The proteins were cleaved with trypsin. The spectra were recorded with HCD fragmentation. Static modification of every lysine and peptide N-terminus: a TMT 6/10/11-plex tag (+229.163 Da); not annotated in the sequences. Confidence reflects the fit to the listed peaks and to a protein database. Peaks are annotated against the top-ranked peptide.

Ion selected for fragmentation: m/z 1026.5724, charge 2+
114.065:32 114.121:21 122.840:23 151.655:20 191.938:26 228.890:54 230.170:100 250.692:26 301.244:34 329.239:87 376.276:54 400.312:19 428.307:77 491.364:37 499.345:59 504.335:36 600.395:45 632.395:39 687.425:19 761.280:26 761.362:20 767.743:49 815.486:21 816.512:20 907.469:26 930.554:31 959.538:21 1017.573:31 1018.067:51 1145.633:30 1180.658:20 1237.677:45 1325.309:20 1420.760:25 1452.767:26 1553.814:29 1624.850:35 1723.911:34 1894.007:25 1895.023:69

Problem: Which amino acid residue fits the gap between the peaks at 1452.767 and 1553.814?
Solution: The observed gap, 101.047, agrees with the residue mass of threonine (T), 101.048.

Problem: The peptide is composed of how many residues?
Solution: Residue count: 15.

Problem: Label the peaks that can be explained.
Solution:
230.170 cleaved tag
329.239 b(1)
428.307 b(2)
499.345 b(3)
376.276 y(1)
1018.067 precursor-NH3^2
1237.677 y(9)
600.395 b(4)
632.395 y(3)
504.335 y(2)
1624.850 y(13)
1723.911 y(14)
301.244 a(1)
930.554 y(6)
1017.573 precursor-H2O^2
1553.814 y(12)
1452.767 y(11)
1420.760 b(12)
815.486 b(6)
959.538 b(8)
816.512 y(5)
1180.658 y(8)
687.425 b(5)
400.312 a(2)

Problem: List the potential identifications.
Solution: VVATSQGSYNALQQK
Probability correct: 0.90

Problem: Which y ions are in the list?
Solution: y1, y2, y3, y5, y6, y8, y9, y11, y12, y13 and y14.